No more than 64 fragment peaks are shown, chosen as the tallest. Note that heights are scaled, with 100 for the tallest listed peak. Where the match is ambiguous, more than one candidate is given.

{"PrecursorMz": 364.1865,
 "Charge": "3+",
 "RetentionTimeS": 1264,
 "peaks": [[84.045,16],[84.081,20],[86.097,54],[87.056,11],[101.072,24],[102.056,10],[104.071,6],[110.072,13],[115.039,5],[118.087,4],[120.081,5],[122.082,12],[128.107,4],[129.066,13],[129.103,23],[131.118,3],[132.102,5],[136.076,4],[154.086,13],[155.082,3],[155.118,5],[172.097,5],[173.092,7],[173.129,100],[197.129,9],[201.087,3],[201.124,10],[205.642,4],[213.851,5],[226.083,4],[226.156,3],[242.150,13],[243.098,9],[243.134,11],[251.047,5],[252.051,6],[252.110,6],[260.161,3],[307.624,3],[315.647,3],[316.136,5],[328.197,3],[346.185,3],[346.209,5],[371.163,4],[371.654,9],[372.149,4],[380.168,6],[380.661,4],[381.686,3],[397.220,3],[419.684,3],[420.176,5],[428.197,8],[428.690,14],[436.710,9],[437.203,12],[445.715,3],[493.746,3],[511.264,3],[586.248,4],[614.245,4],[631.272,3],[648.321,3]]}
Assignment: SLQNHNHQL
Chance of being right: 99%
Formula: C45H71N17O15
Mass error: +5.6 ppm
Intensity explained: 51%
Cleavages seen: 7 of 8
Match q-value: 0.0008
Neutral mass: 1089.538 Da
Residues the ladder does not order: S1-L2
Peak labels:
132.102,y1
260.161,y2
397.220,y3
511.264,y4
648.321,y5
381.686,y6++
445.715,y7++
201.124,b2
242.150,y2-H2O
243.134,y2-NH3
437.203,y7-NH3++
493.746,y8-NH3++
173.129,a2
380.168,int QNH
84.045,imm(Q-NH3)
86.097,imm(L/I)
87.056,imm(N)
101.072,imm(Q)
110.072,imm(H)

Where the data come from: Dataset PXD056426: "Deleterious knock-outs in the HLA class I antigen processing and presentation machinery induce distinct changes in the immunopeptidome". The origin of the sample is Homo sapiens. Recorded for this sample: strain: HAP1; material: cultured cells; extract: HLA class I immunopeptides (W6/32 immunoprecipitation). The analysis was done without digesting the sample with a protease. Fragmentation was carried out by HCD, with Q Exactive HF as the instrument.